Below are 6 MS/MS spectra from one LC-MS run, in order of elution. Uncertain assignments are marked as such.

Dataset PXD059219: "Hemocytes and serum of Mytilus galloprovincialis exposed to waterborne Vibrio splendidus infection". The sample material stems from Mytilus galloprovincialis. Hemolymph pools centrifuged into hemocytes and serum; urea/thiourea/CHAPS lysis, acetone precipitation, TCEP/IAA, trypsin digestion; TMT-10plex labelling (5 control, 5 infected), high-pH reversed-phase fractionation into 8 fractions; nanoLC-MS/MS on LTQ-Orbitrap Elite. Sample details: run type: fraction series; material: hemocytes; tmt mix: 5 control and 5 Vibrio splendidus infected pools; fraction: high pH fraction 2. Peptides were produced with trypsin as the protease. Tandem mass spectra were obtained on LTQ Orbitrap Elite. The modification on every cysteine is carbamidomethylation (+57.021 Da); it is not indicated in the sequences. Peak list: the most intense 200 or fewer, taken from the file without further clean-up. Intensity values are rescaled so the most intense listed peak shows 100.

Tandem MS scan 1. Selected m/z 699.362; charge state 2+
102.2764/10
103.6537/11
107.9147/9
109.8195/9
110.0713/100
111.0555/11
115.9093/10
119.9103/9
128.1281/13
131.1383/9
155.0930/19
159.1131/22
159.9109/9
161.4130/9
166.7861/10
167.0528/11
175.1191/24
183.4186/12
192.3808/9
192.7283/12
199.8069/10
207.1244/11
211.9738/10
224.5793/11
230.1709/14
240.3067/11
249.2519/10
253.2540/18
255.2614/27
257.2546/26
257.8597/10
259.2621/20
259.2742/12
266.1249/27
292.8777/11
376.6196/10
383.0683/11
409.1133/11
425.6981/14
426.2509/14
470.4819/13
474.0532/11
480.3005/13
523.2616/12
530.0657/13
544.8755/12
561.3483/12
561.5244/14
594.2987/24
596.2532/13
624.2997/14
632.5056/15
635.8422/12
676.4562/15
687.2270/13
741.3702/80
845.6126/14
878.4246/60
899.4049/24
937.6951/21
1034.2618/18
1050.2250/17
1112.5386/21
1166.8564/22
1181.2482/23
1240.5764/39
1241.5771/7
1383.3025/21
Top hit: no confident match

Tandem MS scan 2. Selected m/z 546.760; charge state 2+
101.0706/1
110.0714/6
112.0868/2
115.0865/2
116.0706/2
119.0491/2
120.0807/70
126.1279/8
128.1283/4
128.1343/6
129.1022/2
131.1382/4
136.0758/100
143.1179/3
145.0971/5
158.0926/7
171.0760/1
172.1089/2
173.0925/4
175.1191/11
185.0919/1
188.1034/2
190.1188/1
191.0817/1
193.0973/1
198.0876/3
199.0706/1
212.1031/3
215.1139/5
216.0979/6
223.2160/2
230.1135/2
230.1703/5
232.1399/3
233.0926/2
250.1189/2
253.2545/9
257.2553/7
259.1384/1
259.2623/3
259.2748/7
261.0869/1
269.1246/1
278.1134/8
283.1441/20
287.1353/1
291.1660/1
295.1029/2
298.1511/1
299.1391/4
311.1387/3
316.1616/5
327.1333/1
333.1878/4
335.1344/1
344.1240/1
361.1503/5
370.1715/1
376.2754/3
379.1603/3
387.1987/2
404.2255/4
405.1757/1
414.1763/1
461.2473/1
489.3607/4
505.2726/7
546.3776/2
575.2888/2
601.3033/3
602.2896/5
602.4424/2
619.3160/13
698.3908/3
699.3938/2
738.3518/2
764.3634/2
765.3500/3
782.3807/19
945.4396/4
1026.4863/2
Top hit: FYYNTATGR
Confidence in the match: secure, 99%
Other contenders: none
Chemical formula: C50H69N13O15
Matched peaks: 175.1191 is y(1), 232.1399 is y(2), 333.1878 is y(3), 404.2255 is y(4), 505.2726 is y(5), 619.3160 is y(6), 782.3807 is y(7), 945.4396 is y(8), 311.1387 is b(2), 158.0926 is y(1)-NH3, 215.1139 is y(2)-NH3, 316.1616 is y(3)-NH3, 387.1987 is y(4)-NH3, 601.3033 is y(6)-H2O, 602.2896 is y(6)-NH3, 764.3634 is y(7)-H2O, 765.3500 is y(7)-NH3, 283.1441 is a(2), 145.0971 is int TA-CO, 173.0925 is int TA, 188.1034 is int NT-CO, 198.0876 is int NT-H2O, 212.1031 is int ATG-H2O, 216.0979 is int NT, 230.1135 is int ATG, 250.1189 is int YN-CO, 269.1246 is int NTA-H2O, 278.1134 is int YN, 287.1353 is int NTA, 299.1391 is int YY-CO, 327.1333 is int YY, 361.1503 is int YNT-H2O, 379.1603 is int YNT, 112.0868 is R-NH3 immonium, 120.0807 is F immonium, 136.0758 is Y immonium

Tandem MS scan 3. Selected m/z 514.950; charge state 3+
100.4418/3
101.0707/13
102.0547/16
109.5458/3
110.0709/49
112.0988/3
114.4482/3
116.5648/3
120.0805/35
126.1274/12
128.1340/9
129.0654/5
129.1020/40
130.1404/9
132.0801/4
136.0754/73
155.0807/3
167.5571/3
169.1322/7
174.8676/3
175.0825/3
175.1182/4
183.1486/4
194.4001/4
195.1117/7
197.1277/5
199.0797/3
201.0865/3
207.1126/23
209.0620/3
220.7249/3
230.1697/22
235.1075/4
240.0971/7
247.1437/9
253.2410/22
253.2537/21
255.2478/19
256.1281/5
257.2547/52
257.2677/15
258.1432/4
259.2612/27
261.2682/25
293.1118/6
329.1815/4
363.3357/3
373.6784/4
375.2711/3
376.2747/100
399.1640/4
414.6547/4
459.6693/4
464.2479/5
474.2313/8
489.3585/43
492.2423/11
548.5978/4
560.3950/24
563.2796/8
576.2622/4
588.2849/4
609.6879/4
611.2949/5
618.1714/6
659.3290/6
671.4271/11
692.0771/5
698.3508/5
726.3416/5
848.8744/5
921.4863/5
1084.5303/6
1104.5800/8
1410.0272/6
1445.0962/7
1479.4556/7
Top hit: unknown

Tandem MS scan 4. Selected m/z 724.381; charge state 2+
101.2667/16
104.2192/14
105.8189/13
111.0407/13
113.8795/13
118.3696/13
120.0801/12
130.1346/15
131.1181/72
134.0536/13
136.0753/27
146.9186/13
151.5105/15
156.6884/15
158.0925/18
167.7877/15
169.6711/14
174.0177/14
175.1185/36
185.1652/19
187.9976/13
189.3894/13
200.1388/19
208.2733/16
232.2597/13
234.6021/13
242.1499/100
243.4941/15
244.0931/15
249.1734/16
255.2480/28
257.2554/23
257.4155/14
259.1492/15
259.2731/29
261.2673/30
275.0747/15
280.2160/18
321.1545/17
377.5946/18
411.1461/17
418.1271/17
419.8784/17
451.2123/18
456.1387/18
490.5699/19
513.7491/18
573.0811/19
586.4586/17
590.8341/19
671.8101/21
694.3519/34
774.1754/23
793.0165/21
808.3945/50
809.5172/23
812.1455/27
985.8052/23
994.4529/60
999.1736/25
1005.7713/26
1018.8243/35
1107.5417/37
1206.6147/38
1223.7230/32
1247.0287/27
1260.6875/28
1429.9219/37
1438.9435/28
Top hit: LQVLADNNEIYR
Confidence in the match: probable, 90%
Other contenders: none
Chemical formula: C63H102N18O21
Matched peaks: 175.1185 is y(1), 694.3519 is y(5), 808.3945 is y(6), 994.4529 is y(8), 1107.5417 is y(9), 1206.6147 is y(10), 242.1499 is b(2), 158.0925 is y(1)-NH3, 321.1545 is y(2)-NH3, 136.0753 is Y immonium

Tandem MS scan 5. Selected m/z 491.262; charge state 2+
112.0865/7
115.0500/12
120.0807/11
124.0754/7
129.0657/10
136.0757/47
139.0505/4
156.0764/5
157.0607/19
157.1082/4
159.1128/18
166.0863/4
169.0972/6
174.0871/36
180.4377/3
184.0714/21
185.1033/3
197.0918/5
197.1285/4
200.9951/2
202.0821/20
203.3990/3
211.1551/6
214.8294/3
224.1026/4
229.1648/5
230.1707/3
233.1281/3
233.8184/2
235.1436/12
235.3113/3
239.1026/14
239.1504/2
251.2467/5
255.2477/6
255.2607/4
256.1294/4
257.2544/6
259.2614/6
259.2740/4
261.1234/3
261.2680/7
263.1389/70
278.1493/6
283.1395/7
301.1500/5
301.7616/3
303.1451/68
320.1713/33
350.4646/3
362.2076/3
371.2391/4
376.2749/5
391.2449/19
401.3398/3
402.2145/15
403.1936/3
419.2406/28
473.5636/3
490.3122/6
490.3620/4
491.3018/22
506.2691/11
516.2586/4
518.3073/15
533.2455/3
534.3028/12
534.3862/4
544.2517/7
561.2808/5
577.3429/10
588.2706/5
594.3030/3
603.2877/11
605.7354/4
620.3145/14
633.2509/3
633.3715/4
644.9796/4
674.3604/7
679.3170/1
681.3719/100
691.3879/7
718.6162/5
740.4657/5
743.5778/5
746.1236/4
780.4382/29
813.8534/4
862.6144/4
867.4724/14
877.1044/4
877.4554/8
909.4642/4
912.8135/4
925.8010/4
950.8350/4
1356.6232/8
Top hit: NSVYRVPF
Confidence in the match: secure, 99%
Other contenders: none
Chemical formula: C46H68N12O12
Matched peaks: 166.0863 is y(1), 263.1389 is y(2), 362.2076 is y(3), 518.3073 is y(4), 681.3719 is y(5), 780.4382 is y(6), 867.4724 is y(7), 202.0821 is b(2), 301.1500 is b(3), 620.3145 is b(5), 184.0714 is b(2)-H2O, 283.1395 is b(3)-H2O, 603.2877 is b(5)-NH3, 174.0871 is a(2), 197.1285 is int VP, 320.1713 is int YR, 419.2406 is int VYR, 506.2691 is int SVYR, 112.0865 is R-NH3 immonium, 120.0807 is F immonium, 136.0757 is Y immonium

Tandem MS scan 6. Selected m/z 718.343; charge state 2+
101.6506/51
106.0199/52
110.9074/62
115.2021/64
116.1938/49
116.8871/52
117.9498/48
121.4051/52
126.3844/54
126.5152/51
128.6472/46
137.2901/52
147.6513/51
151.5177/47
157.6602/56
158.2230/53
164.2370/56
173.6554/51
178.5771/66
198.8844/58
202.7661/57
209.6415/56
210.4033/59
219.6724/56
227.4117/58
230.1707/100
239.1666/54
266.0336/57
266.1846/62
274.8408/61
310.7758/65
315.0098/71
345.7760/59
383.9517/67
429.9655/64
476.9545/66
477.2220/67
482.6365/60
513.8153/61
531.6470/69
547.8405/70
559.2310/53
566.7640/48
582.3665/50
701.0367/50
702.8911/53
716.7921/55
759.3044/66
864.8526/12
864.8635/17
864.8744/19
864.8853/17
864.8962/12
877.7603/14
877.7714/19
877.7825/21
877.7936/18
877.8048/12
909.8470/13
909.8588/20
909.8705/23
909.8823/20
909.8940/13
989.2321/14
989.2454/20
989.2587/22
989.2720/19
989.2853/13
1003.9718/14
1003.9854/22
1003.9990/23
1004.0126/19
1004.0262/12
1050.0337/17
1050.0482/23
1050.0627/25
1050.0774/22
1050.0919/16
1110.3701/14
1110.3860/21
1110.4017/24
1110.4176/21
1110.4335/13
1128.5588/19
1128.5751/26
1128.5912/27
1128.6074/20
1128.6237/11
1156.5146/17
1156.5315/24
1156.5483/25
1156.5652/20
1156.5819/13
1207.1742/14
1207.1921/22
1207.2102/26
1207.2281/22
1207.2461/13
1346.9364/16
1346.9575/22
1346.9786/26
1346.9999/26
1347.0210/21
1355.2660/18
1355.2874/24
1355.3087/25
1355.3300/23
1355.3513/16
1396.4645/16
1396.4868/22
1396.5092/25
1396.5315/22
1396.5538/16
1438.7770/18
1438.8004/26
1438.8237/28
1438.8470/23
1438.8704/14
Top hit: unidentified